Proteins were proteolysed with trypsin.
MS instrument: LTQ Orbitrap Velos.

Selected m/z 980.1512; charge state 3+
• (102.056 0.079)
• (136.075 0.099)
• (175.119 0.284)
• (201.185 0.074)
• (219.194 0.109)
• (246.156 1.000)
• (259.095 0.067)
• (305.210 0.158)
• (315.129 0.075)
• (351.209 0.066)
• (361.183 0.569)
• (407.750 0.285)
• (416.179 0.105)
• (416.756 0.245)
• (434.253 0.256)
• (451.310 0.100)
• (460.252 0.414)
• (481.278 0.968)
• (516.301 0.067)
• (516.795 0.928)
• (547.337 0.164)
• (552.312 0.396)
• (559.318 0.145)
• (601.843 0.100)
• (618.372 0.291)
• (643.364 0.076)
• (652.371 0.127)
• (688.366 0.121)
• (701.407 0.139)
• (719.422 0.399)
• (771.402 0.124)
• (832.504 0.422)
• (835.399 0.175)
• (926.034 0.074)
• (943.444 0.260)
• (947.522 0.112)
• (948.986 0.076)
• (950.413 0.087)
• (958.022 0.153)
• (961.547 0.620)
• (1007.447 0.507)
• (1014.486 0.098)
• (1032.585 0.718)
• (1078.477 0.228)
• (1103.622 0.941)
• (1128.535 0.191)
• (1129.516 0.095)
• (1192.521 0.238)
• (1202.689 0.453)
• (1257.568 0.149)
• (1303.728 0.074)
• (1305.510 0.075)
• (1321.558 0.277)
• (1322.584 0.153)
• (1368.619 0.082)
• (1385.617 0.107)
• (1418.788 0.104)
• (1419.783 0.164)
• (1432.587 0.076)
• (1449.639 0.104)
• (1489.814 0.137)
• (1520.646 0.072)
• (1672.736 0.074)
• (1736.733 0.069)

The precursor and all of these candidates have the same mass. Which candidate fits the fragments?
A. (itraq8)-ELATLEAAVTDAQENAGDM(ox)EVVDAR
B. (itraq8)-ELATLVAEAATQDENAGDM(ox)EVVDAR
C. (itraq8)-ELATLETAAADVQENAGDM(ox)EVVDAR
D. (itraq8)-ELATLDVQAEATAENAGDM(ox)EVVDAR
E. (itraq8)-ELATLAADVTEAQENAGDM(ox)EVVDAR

Answer: A

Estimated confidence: 0.99
Peak identities: 102.06 = Imm-E; 175.12 = y1; 246.16 = y2; 305.21 = intact tag; 315.13 = internal DAQ; 361.18 = y3; 416.18 = internal TDAQ; 434.25 = b1; 460.25 = y4; 547.34 = b2; 559.32 = y5; 618.37 = b3; 688.37 = y6; 701.41 = b4-H2O; 719.42 = b4; 771.40 = y7-CH4SO; 832.50 = b5; 835.40 = y7; 943.44 = y9-CH4SO; 950.41 = y8; 961.55 = b6; 1007.45 = y9; 1014.49 = y10-CH4SO; 1032.59 = b7; 1078.48 = y10; 1103.62 = b8; 1192.52 = y11; 1202.69 = b9; 1257.57 = y12-CH4SO; 1303.73 = b10; 1321.56 = y12; 1385.62 = y13-CH4SO; 1418.79 = b11; 1419.78 = b11 13C; 1432.59 = y13-NH3; 1449.64 = y13; 1489.81 = b12; 1520.65 = y14; 1672.74 = y16-CH4SO; 1736.73 = y16